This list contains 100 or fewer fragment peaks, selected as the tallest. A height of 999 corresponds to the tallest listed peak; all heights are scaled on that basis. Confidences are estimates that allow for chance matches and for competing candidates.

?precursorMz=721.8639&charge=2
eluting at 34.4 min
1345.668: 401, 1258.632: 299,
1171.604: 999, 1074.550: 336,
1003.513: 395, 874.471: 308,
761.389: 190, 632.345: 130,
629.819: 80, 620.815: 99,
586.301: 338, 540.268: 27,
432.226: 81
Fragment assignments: [(632.345, "y6"), (761.389, "y7"), (874.471, "y8"), (1003.513, "y9"), (1074.550, "y10"), (1171.604, "y11"), (586.301, "y11^2"), (1258.632, "y12"), (629.819, "y12^2"), (1345.668, "y13"), (620.815, "y12-H2O^2"), (540.268, "int(PAELE)")]
Possible peptides: {"PSSPAELEALM(ox)GPK": "50%", "PSSPAELESLMGPK": "40%"}

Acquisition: The sample derives from Arabidopsis thaliana. Sample conditions: strain: Col-0; time: 2.5 weeks growth; medium: soil, 16 hour photoperiod. Protease: trypsin. What were the spectra measured on? Q Exactive.